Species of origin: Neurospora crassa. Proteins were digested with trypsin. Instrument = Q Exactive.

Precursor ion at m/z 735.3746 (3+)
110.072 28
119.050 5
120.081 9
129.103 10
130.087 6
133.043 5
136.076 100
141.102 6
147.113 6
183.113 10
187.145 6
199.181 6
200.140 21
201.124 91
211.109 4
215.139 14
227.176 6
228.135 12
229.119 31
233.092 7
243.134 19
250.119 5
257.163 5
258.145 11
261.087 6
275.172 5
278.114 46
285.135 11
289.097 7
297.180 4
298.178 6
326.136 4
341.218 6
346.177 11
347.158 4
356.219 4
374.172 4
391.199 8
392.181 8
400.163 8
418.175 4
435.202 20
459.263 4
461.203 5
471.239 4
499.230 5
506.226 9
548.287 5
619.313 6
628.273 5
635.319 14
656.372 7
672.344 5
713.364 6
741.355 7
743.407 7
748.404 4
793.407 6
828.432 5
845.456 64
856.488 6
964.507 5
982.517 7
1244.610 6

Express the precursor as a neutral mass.
2203.102 Da; that is (m/z − 1.00728) times 3.

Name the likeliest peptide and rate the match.
DLYNILEVDFHPLSIC[Carbamidomethyl]QK (prob. 0.99)

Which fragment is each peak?
y1 147.113; y2 275.172; y3 435.202; y4 548.287; y5 635.319; y6 748.404; y7 845.456; y8 982.517; y10 1244.610; y11 2+ 672.344; y13 2+ 793.407; b2 229.119; b3 392.181; b4 506.226; b5 619.313; y1-H2O 129.103; y1-NH3 130.087; y2-H2O 257.163; y2-NH3 258.145; y3-NH3 418.175; y7-NH3 828.432; y8-H2O 964.507; b2-H2O 211.109; b3-H2O 374.172; a2 201.124; int(IL-CO) 199.181; int(NI-CO) 200.140; int(LE-CO) 215.139; int(IL) 227.176; int(NI) 228.135; int(LE) 243.134; int(YN-CO) 250.119; int(YN) 278.114; int(FH) 285.135; int(C[Carbamidomethyl]Q) 289.097; int(PLS) 298.178; int(NIL) 341.218; int(ILE) 356.219; int(LYN) 391.199; int(DFH) 400.163; int(VDFH) 499.230; imm. H 110.072; imm. F 120.081; imm. C(cam) 133.043; imm. Y 136.076

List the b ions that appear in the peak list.
b2, b3, b4 and b5.